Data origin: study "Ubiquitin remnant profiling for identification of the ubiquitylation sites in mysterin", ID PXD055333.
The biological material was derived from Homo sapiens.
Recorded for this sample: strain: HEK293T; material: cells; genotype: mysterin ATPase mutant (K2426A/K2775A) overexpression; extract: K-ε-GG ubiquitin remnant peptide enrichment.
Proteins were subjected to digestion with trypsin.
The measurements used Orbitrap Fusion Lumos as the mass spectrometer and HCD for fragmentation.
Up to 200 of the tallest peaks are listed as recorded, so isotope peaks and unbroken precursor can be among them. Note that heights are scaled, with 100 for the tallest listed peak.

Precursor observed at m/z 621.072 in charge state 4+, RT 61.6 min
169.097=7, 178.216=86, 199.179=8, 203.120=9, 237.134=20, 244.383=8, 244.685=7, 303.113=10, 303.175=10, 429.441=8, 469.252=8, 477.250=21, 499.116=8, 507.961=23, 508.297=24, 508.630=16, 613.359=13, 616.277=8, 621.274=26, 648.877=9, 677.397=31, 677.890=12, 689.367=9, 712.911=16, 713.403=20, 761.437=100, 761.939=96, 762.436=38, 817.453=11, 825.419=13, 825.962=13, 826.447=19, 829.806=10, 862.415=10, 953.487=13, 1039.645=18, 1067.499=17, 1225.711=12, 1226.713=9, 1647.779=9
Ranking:
1. AAC(+57.02)LESAQEPAGAWGNK(+114.04)IRPIK (80%)
2. AAC(+57.02)LESAQEPAGAWGNKIRPIK(+114.04) (10%)
These differ only in where the modification sits.
From protein: Vigilin (HDLBP, Q00341)
Protein positions: 51-72
Species: Homo sapiens
Observed mass: 2480.259 Da
Peak identities, assuming the first: 1039.65 = y8; 1225.71 = y9; 613.36 = y9^2+; 648.88 = y10^2+; 677.40 = y11^2+; 712.91 = y12^2+; 761.44 = y13^2+; 507.96 = y13^3+; 825.96 = y14^2+; 689.37 = y18^3+; 303.11 = b3; 817.45 = y14-NH3^2+; 169.10 = PA internal; 508.30 = y13^3+ iso1; 508.63 = y13^3+ iso2; 761.94 = y13^2+ iso1; 762.44 = y13^2+ iso2; 1226.71 = y9 iso1